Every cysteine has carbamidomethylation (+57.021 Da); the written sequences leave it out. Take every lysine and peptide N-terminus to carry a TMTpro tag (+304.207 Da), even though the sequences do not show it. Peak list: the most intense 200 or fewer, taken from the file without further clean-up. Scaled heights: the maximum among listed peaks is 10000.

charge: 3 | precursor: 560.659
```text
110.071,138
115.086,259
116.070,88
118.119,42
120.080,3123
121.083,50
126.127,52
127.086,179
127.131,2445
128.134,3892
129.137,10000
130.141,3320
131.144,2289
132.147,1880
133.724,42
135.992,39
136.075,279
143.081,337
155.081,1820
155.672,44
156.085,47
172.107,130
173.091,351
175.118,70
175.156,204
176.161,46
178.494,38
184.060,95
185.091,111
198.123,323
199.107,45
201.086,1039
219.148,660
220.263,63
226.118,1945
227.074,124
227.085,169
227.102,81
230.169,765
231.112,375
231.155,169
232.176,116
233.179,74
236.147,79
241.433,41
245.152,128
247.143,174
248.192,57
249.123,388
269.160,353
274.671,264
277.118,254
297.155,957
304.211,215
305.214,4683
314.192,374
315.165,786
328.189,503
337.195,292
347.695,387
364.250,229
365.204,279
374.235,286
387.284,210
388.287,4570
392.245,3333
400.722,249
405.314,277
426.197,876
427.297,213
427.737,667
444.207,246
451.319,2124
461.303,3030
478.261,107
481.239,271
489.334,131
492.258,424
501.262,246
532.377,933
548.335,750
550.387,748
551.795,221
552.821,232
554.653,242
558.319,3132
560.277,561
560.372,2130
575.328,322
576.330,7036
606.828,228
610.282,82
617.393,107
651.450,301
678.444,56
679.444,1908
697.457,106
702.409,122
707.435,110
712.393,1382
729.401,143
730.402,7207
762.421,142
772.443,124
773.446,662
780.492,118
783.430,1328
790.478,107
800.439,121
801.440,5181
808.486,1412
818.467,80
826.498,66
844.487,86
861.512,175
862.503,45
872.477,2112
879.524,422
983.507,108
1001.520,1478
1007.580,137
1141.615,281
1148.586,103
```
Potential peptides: no reliable match
Precursor neutral mass: 1678.955 Da

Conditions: The sample was digested using trypsin. Acquired on Orbitrap Exploris 480. The peak lists were processed by MaxQuant, which moves fragments of known charge to their 1+ m/z.